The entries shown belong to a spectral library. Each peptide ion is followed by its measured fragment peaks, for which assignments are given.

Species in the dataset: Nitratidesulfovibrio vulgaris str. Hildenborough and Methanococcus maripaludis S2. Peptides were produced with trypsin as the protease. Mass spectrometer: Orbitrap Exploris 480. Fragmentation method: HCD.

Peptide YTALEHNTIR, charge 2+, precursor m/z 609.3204
* 105.942 | 2
* 105.950 | 4
* 109.099 | 1
* 110.072 | 5 imm(H)
* 129.102 | 3
* 136.076 | 43 imm(Y)
* 139.514 | 1
* 145.099 | 3 int(TA-CO)
* 147.754 | 1
* 157.134 | 7 int(AL-CO)
* 173.094 | 7 int(TA)
* 175.089 | 2
* 175.120 | 19 y1
* 185.130 | 6 int(AL)
* 192.103 | 26
* 192.123 | 1
* 202.087 | 3
* 215.141 | 2 int(TI)
* 219.114 | 1
* 230.083 | 3
* 237.124 | 44 a2
* 243.137 | 3 int(LE)
* 247.109 | 39 b2-H2O
* 253.486 | 1
* 265.119 | 25 b2
* 267.112 | 2 int(EH)
* 286.179 | 5 int(TAL)
* 288.206 | 6 y2
* 292.133 | 2
* 301.122 | 1
* 318.146 | 57 b3-H2O
* 320.681 | 15 y5²⁺
* 336.157 | 20 b3
* 336.203 | 2
* 376.151 | 1
* 376.199 | 9 y6-H2O²⁺
* 378.207 | 2
* 385.204 | 9 y6²⁺
* 389.254 | 10 y3
* 394.168 | 2
* 415.223 | 5 int(TALE)
* 420.174 | 1
* 421.245 | 8 a4
* 431.235 | 1 b4-H2O
* 433.232 | 2 y7-NH3²⁺
* 441.745 | 31 y7²⁺
* 441.818 | 2
* 447.192 | 2
* 449.246 | 5 b4
* 451.235 | 2 int(ALEH)
* 465.203 | 2
* 468.259 | 3 y8-H2O²⁺
* 477.174 | 2
* 477.264 | 64 y8²⁺
* 477.353 | 2
* 486.272 | 4 y4-NH3
* 503.296 | 31 y4
* 518.782 | 8 y9-H2O²⁺
* 523.777 | 2
* 527.788 | 69 y9²⁺
* 532.780 | 7
* 533.274 | 3
* 560.277 | 3 b5-H2O
* 565.280 | 2
* 569.785 | 3
* 578.290 | 5 b5
* 591.807 | 5
* 600.313 | 20 parent-H2O²⁺
* 600.412 | 2
* 623.331 | 3 y5-NH3
* 640.217 | 3
* 640.355 | 93 y5
* 666.324 | 2
* 687.354 | 3
* 715.355 | 5
* 734.357 | 2
* 751.403 | 6
* 752.382 | 5
* 769.213 | 1
* 769.399 | 100 y6
* 779.397 | 3
* 829.389 | 2 b7
* 830.415 | 2
* 847.440 | 3
* 864.496 | 3
* 865.458 | 2 y7-NH3
* 882.483 | 57 y7
* 882.695 | 2
* 912.426 | 2 b8-H2O
* 930.436 | 2 b8
* 935.519 | 2 y8-H2O
* 936.508 | 5
* 953.268 | 3
* 953.521 | 99 y8
* 1025.508 | 2 b9-H2O
* 1036.586 | 2
* 1043.536 | 2
* 1044.518 | 2
* 1054.569 | 21 y9
* 1064.559 | 3
Reliability: 99%

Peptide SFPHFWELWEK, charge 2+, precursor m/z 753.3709
* 101.072 | 8
* 102.056 | 8 imm(E)
* 104.053 | 17
* 110.072 | 27 imm(H)
* 120.081 | 33 imm(F)
* 129.103 | 51 y1-H2O
* 130.066 | 9
* 130.086 | 15 y1-NH3
* 136.076 | 24
* 143.119 | 5
* 147.113 | 25 y1
* 155.082 | 4
* 157.135 | 6
* 159.077 | 4
* 159.093 | 21 imm(W)
* 166.062 | 14
* 171.114 | 4
* 172.073 | 3
* 173.130 | 4
* 175.120 | 8
* 183.150 | 7
* 185.130 | 7
* 185.165 | 5
* 186.088 | 4
* 187.073 | 6
* 201.125 | 6
* 207.112 | 54 a2
* 213.162 | 4
* 215.140 | 6
* 235.121 | 63 int(PH)
* 240.135 | 10
* 258.146 | 16 y2-H2O
* 276.157 | 17 y2
* 285.136 | 5 int(HF)
* 300.156 | 11
* 316.132 | 7 int(WE)
* 382.190 | 10 int(FPH)
* 429.213 | 5 int(WEL)
* 441.230 | 4 a4
* 462.237 | 20 y3
* 463.193 | 4
* 469.221 | 11 b4
* 575.320 | 13 y4
* 576.305 | 5
* 587.790 | 54 y8²⁺
* 592.784 | 23
* 596.773 | 4
* 600.262 | 3 int(HFWE)
* 616.288 | 10 b5
* 627.311 | 11 y9-H2O²⁺
* 636.316 | 100 y9²⁺
* 659.846 | 4
* 686.353 | 4 y5-H2O
* 697.310 | 12 int(PHFWE)
* 703.381 | 8
* 704.372 | 11 y5
* 705.362 | 4
* 709.852 | 5 y10²⁺
* 713.353 | 5
* 744.370 | 6 parent-H2O²⁺
* 762.368 | 4
* 782.402 | 4
* 810.396 | 19 int(PHFWEL)
* 816.458 | 5
* 821.952 | 4
* 850.414 | 6
* 877.470 | 4
* 887.467 | 5
* 890.444 | 35 y6
* 899.441 | 5
* 913.427 | 4
* 916.498 | 8
* 930.488 | 4
* 931.410 | 12 b7
* 932.454 | 5
* 937.482 | 4
* 944.500 | 7
* 959.506 | 5
* 968.485 | 6
* 978.505 | 5
* 996.475 | 12
* 997.499 | 5
* 1004.554 | 9
* 1008.558 | 4
* 1022.507 | 3
* 1026.494 | 6 b8-H2O
* 1028.482 | 5
* 1037.514 | 73 y7
* 1044.503 | 16 b8
* 1089.525 | 4
* 1106.577 | 5
* 1107.558 | 4
* 1125.514 | 10
* 1126.552 | 5
* 1174.570 | 21 y8
* 1208.626 | 6
* 1230.568 | 6 b9
* 1231.595 | 5
* 1271.629 | 27 y9
* 1359.623 | 4 b10
Reliability: 99%

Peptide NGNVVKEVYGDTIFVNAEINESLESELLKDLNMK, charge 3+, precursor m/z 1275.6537
* 120.081 | 25 imm(F)
* 129.103 | 30 y1-H2O
* 141.783 | 18
* 141.804 | 10
* 141.820 | 21
* 141.857 | 12
* 147.113 | 17 y1
* 172.072 | 16 b2
* 186.088 | 12 int(NA)
* 214.120 | 10 int(NV)
* 258.120 | 13 a3
* 261.161 | 9 int(IF)
* 262.151 | 12
* 278.154 | 22 y2
* 286.116 | 45 b3
* 315.132 | 15 int(NAE)
* 340.161 | 11
* 357.184 | 20
* 361.189 | 13 int(FVN)
* 368.158 | 11 b4-NH3
* 385.185 | 87 b4
* 392.198 | 34 y3
* 439.233 | 16
* 456.261 | 11 a5
* 467.226 | 31 b5-NH3
* 484.253 | 40 b5
* 505.283 | 40 y4
* 561.268 | 11
* 620.310 | 55 y5
* 629.810 | 35 b12-H2O²⁺
* 638.815 | 57 b12²⁺
* 686.352 | 50 b13-H2O²⁺
* 695.355 | 20 b13²⁺
* 723.382 | 11 b7-H2O
* 741.394 | 45 b7
* 748.405 | 48 y6
* 760.397 | 21 y13²⁺
* 768.893 | 22 b14²⁺
* 769.393 | 27 b14²⁺ isotope
* 818.423 | 15 b15²⁺
* 823.432 | 10 b8-NH3
* 825.432 | 9
* 840.462 | 65 b8
* 861.489 | 28 y7
* 881.952 | 16 y15²⁺
* 902.456 | 10 b17-NH3²⁺
* 906.462 | 10
* 910.970 | 41 b17²⁺
* 938.494 | 19 y16²⁺
* 974.577 | 23 y8
* 975.553 | 15
* 975.985 | 14
* 1003.013 | 9 y17²⁺
* 1003.523 | 52 b9
* 1038.535 | 13 y18²⁺
* 1095.565 | 17 y19²⁺
* 1096.056 | 28
* 1103.622 | 12 y9
* 1104.631 | 18
* 1114.906 | 15
* 1145.096 | 15 y20²⁺
* 1145.591 | 25 y20²⁺ isotope
* 1147.929 | 11
* 1148.203 | 11
* 1152.597 | 9
* 1153.586 | 12 b21²⁺
* 1175.573 | 23 b11
* 1190.654 | 38 y10
* 1218.632 | 19 y21²⁺
* 1258.626 | 19 b12-H2O
* 1269.981 | 31 parent-NH3³⁺
* 1270.315 | 100 parent-NH3³⁺ isotope
* 1277.627 | 19
* 1319.695 | 29 y11
* 1326.197 | 20
* 1326.668 | 17
* 1361.661 | 10 b25²⁺
* 1371.701 | 17 b13-H2O
* 1389.715 | 42 b13
* 1411.728 | 17 y25²⁺
* 1412.224 | 46 y25²⁺ isotope
* 1432.771 | 15 y12
* 1435.185 | 10
* 1493.253 | 14 y26²⁺
* 1493.756 | 58
* 1519.817 | 24 y13
* 1536.761 | 15 b14
* 1537.785 | 15
* 1543.290 | 24
* 1607.812 | 34
* 1635.861 | 12 b15
* 1636.848 | 15
* 1648.831 | 10 y14
* 1649.857 | 10
* 1661.329 | 12
* 1671.853 | 37
* 1721.479 | 19
* 1721.849 | 20
* 1762.902 | 21 y15
* 1875.985 | 9 y16
Reliability: 99%

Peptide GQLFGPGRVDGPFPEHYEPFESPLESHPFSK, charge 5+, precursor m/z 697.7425
* 102.055 | 12 imm(E)
* 110.072 | 15 imm(H)
* 120.081 | 27 imm(F)
* 129.066 | 13
* 129.103 | 9 y1-H2O
* 136.076 | 11 imm(Y)
* 141.066 | 8
* 147.113 | 7 y1
* 152.035 | 8
* 169.061 | 38 b2-NH3
* 175.120 | 5
* 183.150 | 8
* 186.088 | 100 b2
* 201.125 | 7
* 217.135 | 8
* 233.166 | 14
* 234.145 | 6 y2
* 235.145 | 15
* 245.130 | 9
* 254.151 | 8
* 261.161 | 7
* 263.140 | 11
* 299.172 | 26 b3
* 306.161 | 13
* 374.173 | 7 int(FPE)
* 401.222 | 7
* 446.753 | 24
* 478.268 | 32 y4
* 512.269 | 5 y9-H2O²⁺
* 521.274 | 56 y9²⁺
* 547.301 | 5
* 564.284 | 5 int(PLESH)
* 564.791 | 19 y10²⁺
* 582.304 | 7 b6-H2O
* 595.287 | 5
* 615.326 | 6 y5
* 648.389 | 6
* 676.351 | 10
* 689.355 | 5
* 702.360 | 20 y6
* 723.291 | 11
* 729.371 | 8
* 742.358 | 6
* 746.372 | 9
* 746.605 | 6
* 751.374 | 15 y13²⁺
* 756.362 | 6
* 758.264 | 11
* 760.616 | 21
* 760.864 | 25
* 761.117 | 24
* 769.859 | 16
* 775.417 | 12
* 793.132 | 6
* 795.454 | 6
* 797.383 | 16
* 797.635 | 24
* 797.883 | 21
* 818.385 | 5
* 825.662 | 7
* 825.905 | 13
* 826.154 | 12
* 831.404 | 30 y7
* 834.926 | 8
* 835.146 | 7
* 835.408 | 8
* 842.304 | 40
* 843.353 | 19
* 843.907 | 14
* 859.433 | 6
* 883.472 | 8
* 891.924 | 11
* 892.504 | 52
* 898.854 | 20
* 899.919 | 14
* 900.434 | 13
* 931.508 | 11
* 944.488 | 17 y8
* 956.446 | 12
* 965.454 | 10
* 965.956 | 13 y16²⁺
* 990.956 | 8
* 991.476 | 7
* 999.961 | 9
* 1013.831 | 10
* 1022.001 | 6
* 1029.978 | 13
* 1030.484 | 20 y17²⁺
* 1041.542 | 32 y9
* 1060.553 | 6
* 1064.489 | 12
* 1073.502 | 15
* 1074.479 | 8
* 1086.522 | 13
* 1109.557 | 5
* 1121.038 | 8
* 1128.575 | 12 y10
* 1130.035 | 9
* 1131.581 | 17
* 1257.621 | 5 y11
Reliability: 99%

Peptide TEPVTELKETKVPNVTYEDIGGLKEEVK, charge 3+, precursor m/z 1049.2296
* 116.585 | 5
* 116.622 | 12
* 116.659 | 8
* 129.102 | 15 y1-H2O
* 130.087 | 5 y1-NH3
* 147.113 | 13 y1
* 169.134 | 10 int(PV-CO)
* 197.129 | 10 int(PV)
* 203.103 | 20 a2
* 212.103 | 10 int(PN)
* 231.098 | 24 b2
* 246.182 | 11 y2
* 248.162 | 11
* 298.177 | 7 int(PVT)
* 311.173 | 7 int(VPN)
* 328.152 | 6 b3
* 375.227 | 5 y3
* 398.133 | 6
* 409.209 | 5 b4-H2O
* 412.218 | 4 int(PNVT)
* 427.220 | 14 b4
* 492.287 | 5
* 504.266 | 7 y4
* 513.793 | 6
* 527.174 | 11
* 540.306 | 6 int(PVTEL)
* 563.333 | 9
* 610.210 | 17
* 618.841 | 11
* 628.223 | 10
* 632.362 | 5 y5
* 639.300 | 5 b6-H2O
* 657.310 | 5 b6
* 669.381 | 6 b12-H2O²⁺
* 678.375 | 5 b12²⁺
* 681.250 | 36
* 699.260 | 11
* 700.376 | 7
* 713.384 | 4
* 718.410 | 11
* 745.413 | 5
* 752.392 | 5 b7-H2O
* 768.934 | 7
* 770.398 | 7 b7
* 797.448 | 4
* 802.472 | 8 y7
* 833.455 | 5 b15²⁺
* 859.491 | 26 y8
* 862.309 | 9
* 889.484 | 29
* 895.967 | 56 y16²⁺
* 898.489 | 5 b8
* 907.485 | 6
* 924.162 | 5
* 929.531 | 5
* 936.481 | 6 y17-H2O²⁺
* 945.507 | 8 y17²⁺
* 966.514 | 10
* 967.203 | 10
* 967.500 | 8
* 972.536 | 100
* 989.521 | 5
* 1008.982 | 5
* 1009.539 | 9 y18²⁺
* 1026.548 | 15
* 1027.533 | 15 b9
* 1028.550 | 5
* 1029.547 | 5
* 1031.530 | 8
* 1034.882 | 4
* 1040.032 | 9
* 1040.509 | 20
* 1040.998 | 21
* 1043.217 | 9 parent-H2O³⁺
* 1043.553 | 20 parent-NH3³⁺
* 1060.060 | 5 y19²⁺
* 1087.580 | 21
* 1088.045 | 9
* 1124.600 | 10 y20²⁺
* 1125.632 | 19
* 1126.654 | 6
* 1188.641 | 15 y21²⁺
* 1209.516 | 13
* 1216.641 | 15 y11
* 1236.680 | 54 y22-NH3²⁺
* 1245.174 | 11 y22²⁺
* 1256.673 | 5 b11
* 1309.709 | 4 y23²⁺
* 1310.210 | 9 y23²⁺ isotope
* 1335.699 | 4
* 1337.730 | 8 b12-H2O
* 1355.743 | 26 b12
* 1360.230 | 12 y24²⁺
* 1379.712 | 16 y12
* 1399.744 | 9
* 1449.780 | 5 y26-NH3²⁺
* 1450.760 | 5 b26²⁺
* 1458.297 | 17 y26²⁺
* 1480.753 | 19 y13
* 1790.927 | 8 y16
Reliability: 99%